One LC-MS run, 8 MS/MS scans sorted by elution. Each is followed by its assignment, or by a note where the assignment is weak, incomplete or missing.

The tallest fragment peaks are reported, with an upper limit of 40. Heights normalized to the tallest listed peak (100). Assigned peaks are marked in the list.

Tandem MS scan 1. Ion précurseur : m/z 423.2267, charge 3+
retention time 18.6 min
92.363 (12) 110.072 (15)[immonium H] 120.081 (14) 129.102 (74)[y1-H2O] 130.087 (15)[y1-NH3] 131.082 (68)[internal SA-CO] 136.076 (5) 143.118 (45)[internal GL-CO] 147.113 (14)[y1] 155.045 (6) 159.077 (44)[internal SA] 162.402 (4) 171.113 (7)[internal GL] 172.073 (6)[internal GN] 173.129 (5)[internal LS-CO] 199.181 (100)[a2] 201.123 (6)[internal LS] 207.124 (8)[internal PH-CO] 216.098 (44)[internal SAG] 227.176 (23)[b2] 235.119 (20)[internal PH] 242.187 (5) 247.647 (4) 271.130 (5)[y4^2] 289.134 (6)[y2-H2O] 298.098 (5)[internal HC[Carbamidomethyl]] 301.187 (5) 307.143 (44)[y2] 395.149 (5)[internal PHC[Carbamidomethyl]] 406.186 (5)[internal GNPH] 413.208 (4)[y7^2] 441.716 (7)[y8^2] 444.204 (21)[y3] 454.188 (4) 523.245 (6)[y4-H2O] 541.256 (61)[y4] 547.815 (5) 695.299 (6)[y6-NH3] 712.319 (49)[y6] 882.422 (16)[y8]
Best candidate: LLSAGLGNPHC[Carbamidomethyl]K picked at isotope +1
Chance of being right: 60%
Other candidates: LISAGLGNPHC[Carbamidomethyl]K picked at isotope +1 (confidence 40%)

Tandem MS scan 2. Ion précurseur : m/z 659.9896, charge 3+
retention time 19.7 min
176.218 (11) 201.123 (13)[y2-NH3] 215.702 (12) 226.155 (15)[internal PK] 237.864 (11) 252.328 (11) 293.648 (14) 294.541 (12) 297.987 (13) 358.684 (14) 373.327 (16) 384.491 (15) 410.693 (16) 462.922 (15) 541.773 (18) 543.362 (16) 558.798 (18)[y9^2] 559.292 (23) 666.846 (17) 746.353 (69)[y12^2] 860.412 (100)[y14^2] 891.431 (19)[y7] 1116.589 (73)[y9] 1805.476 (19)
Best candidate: SGIDIC[Carbamidomethyl]SQPKEVEC[Carbamidomethyl]RAK picked at isotope +1
Chance of being right: 90%
Explained intensity: 55%; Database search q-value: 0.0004; Stretches of unproven order: S1-I3, D4-I5, C6-Q8, P9-K10, E11-K17

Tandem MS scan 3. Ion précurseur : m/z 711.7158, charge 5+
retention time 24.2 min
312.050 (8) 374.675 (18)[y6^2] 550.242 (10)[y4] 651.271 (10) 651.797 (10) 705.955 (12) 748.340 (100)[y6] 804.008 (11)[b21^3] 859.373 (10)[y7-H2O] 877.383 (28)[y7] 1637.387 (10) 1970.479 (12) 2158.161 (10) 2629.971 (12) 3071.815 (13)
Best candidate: KSTDGEC[Carbamidomethyl]EHTC[Carbamidomethyl]PATKVYMPC[Carbamidomethyl]GPAVEPTC[Carbamidomethyl]NTR picked at isotope +1
Chance of being right: 60%

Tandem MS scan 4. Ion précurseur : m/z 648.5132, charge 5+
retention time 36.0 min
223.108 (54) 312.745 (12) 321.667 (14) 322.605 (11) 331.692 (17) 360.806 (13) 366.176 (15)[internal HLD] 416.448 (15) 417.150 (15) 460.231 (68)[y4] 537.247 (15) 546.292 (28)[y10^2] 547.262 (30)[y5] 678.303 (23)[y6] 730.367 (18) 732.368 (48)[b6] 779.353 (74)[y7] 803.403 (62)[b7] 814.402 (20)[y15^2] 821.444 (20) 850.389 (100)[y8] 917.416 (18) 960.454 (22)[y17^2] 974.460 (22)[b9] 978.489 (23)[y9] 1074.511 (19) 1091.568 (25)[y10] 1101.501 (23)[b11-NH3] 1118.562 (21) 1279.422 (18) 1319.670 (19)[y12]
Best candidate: GFIREEANGSGISYEGNHLDIKATMSPMGR picked at isotope +1
Chance of being right: 85%
Explained intensity: 68%; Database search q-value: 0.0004; Stretches of unproven order: G1-E6, N8-G9, S10-S13, Y14-E15, G16-H18, L19-D20, P27-R30

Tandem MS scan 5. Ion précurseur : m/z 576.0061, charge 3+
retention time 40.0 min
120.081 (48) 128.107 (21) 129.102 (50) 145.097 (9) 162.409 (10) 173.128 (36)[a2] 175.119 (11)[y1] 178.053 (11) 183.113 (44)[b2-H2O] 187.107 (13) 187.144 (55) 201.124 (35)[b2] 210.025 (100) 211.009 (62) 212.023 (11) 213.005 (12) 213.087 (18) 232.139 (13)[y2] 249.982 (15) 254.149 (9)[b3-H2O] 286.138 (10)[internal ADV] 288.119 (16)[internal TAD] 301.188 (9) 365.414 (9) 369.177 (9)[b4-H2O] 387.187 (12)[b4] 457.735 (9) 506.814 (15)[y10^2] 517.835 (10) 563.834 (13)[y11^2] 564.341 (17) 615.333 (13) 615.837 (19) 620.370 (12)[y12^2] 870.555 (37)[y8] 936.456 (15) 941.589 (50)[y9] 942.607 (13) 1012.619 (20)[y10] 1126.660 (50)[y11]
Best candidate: VTADVINAAGNLKIIGR picked at isotope +1
Chance of being right: 99%
Explained intensity: 42%; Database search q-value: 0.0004; Stretches of unproven order: V1-T2, A3-D4, G10-I15

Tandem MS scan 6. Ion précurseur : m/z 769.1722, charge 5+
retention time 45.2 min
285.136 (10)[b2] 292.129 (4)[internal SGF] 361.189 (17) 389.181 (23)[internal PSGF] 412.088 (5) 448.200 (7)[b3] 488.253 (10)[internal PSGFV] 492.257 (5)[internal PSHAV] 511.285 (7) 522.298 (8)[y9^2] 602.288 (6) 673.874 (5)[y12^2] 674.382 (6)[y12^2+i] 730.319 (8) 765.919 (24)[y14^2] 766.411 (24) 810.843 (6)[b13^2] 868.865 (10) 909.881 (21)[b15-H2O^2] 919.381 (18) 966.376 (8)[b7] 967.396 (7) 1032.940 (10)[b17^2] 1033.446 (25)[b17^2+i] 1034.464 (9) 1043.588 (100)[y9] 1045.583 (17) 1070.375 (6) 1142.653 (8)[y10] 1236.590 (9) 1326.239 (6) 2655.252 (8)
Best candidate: FHYC[Carbamidomethyl]TQEPSHAVYDTVEMLPSGFVPETVKSNIR picked at isotope +3
Chance of being right: 90%
Explained intensity: 64%; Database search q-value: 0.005; Stretches of unproven order: F1-H2, C4-E7, P8-Y13, D14-E17, M18-L19, P20-S21, G22-F23, P25-R33

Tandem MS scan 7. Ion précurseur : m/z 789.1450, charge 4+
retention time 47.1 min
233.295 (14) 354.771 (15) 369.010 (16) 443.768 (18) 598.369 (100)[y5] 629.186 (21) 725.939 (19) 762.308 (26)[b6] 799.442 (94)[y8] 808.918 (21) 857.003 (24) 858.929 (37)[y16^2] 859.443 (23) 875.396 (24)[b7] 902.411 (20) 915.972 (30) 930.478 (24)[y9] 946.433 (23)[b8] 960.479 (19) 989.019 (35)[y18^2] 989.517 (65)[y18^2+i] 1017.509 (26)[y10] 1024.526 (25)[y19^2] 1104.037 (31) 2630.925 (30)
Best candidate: KC[Carbamidomethyl]TQDELAASAFLTVRLDDSMGGSPVQVR picked at isotope +2
Chance of being right: 90%
Explained intensity: 62%; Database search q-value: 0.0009; Stretches of unproven order: K1-E6, A9-S10, F12-L13, T14-D19, G22-S24, P25-R29

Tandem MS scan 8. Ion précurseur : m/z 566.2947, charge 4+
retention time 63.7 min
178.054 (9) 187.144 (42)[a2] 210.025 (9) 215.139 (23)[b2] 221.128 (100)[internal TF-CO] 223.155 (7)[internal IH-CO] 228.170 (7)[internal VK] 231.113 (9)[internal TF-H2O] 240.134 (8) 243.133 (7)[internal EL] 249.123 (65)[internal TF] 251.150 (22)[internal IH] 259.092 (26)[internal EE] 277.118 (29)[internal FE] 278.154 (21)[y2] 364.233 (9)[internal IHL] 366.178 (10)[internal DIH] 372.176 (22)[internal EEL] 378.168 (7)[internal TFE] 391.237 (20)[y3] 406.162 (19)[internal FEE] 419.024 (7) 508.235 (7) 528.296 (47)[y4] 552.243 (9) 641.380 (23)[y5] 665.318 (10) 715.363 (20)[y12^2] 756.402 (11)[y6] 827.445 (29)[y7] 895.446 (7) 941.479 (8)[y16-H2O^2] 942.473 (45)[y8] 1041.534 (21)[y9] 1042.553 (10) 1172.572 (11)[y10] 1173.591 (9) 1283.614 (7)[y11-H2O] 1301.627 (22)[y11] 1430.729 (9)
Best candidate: ITFEELVKEMVDADIHLMK picked at isotope +1
Chance of being right: 99%
Explained intensity: 88%; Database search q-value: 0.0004; Stretches of unproven order: I1-T2, F3-V7, M18-K19

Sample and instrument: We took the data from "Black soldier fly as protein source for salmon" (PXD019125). Organism: Salmo salar. Skin mucus soluble protein (20 µg in PBS, pH 8 with ammonium bicarbonate) digested with trypsin overnight; nanoLC (Ultimate 3000) coupled to Q Exactive LC-MS/MS; MaxQuant label-free (MaxLFQ) quantification against salmon proteome. Experimental condition: material: skin mucus; time: 7 weeks of feeding. The digesting enzyme was trypsin. For these measurements the instrument was Q Exactive and fragmentation was done by HCD.